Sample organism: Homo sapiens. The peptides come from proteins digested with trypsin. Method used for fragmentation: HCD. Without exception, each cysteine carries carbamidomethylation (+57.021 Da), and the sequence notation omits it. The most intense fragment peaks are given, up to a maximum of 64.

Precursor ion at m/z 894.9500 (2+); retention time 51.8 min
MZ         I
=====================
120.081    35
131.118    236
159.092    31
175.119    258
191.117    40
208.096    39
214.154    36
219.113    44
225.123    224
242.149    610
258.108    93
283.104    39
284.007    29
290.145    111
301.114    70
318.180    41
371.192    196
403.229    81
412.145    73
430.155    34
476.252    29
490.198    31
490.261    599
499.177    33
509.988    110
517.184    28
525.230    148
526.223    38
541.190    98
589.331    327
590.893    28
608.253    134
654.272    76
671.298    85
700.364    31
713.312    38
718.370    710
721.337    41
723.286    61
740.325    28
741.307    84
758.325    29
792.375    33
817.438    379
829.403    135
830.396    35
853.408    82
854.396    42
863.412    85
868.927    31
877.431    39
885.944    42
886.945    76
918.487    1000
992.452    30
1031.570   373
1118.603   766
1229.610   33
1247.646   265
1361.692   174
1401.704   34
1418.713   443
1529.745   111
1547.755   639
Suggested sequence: LQEGNESLTVEVSIDR 0.99
Modifications: none
Elemental formula: C74H125N21O30
Calculated mass: 1787.8901 Da
Precursor error: -2.6 ppm
Bonds covered: 14 of 15
Residues the ladder does not order: L1-Q2
Peak labels: y1 = 175.119 | a2 = 214.154 | b2-NH3 = 225.123 | b2 = 242.149 | internal-QE = 258.108 | internal-EGN-H2O = 283.104 | y2 = 290.145 | internal-EGN = 301.114 | b3 = 371.192 | y3 = 403.229 | internal-EGNE = 430.155 | y4 = 490.261 | b5-NH3 = 525.230 | y5 = 589.331 | b6-NH3 = 654.272 | b6 = 671.298 | y6-H2O = 700.364 | y6 = 718.370 | b7-H2O = 740.325 | b7-NH3 = 741.307 | b7 = 758.325 | y7 = 817.438 | y15-H2O++ = 829.403 | b8-H2O = 853.408 | b8-NH3 = 854.396 | parent-H2O++ = 885.944 | y8 = 918.487 | y9 = 1031.570 | y10 = 1118.603 | y11 = 1247.646 | y12 = 1361.692 | y13 = 1418.713 | y14-H2O = 1529.745 | y14 = 1547.755